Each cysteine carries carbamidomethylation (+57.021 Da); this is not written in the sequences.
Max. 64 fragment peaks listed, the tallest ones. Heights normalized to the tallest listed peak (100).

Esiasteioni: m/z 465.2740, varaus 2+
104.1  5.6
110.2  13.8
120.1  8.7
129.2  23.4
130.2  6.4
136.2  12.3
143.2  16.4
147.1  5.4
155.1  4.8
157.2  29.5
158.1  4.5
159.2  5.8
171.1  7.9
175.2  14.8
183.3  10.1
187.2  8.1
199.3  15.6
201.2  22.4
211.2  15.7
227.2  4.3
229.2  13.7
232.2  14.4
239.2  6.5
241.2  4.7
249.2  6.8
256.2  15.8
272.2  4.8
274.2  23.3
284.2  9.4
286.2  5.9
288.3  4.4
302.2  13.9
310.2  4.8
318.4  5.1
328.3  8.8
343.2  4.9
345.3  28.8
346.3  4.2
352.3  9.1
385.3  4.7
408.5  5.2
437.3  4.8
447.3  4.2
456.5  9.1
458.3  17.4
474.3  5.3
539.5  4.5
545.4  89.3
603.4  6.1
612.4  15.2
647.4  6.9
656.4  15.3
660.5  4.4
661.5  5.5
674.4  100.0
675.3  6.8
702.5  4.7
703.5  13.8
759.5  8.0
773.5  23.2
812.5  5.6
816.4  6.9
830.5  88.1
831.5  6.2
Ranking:
1. VGVESILGR | 99%
Error: -0.8 ppm
Intensity explained: 57%
Neutral mass: 928.533 Da
Assigned peaks: 129.2 (a2), 157.2 (b2), 175.2 (y1), 232.2 (y2), 256.2 (b3), 328.3 (y3-NH3), 345.3 (y3), 385.3 (b4), 456.5 (prec-H2O^2+), 458.3 (y4), 545.4 (y5), 656.4 (y6-H2O), 674.4 (y6), 675.3 (y6 iso1), 773.5 (y7), 812.5 (y8-H2O), 830.5 (y8), 831.5 (y8 iso1)

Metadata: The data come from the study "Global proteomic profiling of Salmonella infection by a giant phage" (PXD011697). Species of origin: Salmonella phage SPN3US. Recorded for this sample: material: cells; medium: M9CA medium with glucose. Peptides were produced with trypsin as the protease. Data acquired on Orbitrap Fusion Lumos. The fragment scans are low resolution (about ±0.5 m/z).